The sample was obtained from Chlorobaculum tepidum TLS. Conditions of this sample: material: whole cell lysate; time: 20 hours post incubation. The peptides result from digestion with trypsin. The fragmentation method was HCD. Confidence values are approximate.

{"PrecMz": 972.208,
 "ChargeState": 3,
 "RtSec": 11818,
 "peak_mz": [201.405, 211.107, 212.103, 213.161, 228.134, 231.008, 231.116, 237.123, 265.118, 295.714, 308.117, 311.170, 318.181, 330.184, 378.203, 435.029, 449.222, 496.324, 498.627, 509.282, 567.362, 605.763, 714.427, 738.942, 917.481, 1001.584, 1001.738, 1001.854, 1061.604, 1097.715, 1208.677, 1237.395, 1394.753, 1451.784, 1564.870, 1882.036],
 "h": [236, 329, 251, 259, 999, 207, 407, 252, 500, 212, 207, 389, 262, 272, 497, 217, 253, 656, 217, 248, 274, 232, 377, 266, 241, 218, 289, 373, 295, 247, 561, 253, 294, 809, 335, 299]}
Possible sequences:
* VQTYLVMVVFAVLGWFALYFAHLVK - fairly confident
Modified residues: none; Chemical formula: C147H216N30O30S; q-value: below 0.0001; From protein: NADH dehydrogenase I, subunit 5 (ndhF, Q8KEB5); Position in protein: 731-755; Protein's organism: Chlorobaculum tepidum; Observed mass: 2913.602 Da
Peak labels: 211.107 b2-NH3, 213.161 int(LV), 228.134 b2, 231.116 int(VM), 237.123 int(TY-CO), 265.118 int(TY), 311.170 b3-H2O, 318.181 int(VFA), 330.184 int(VMV), 378.203 int(TYL), 496.324 y4, 567.362 y5, 714.427 y6, 917.481 b8-NH3, 1061.604 y9, 1208.677 y10, 1394.753 y11, 1451.784 y12, 1564.870 y13, 1882.036 y16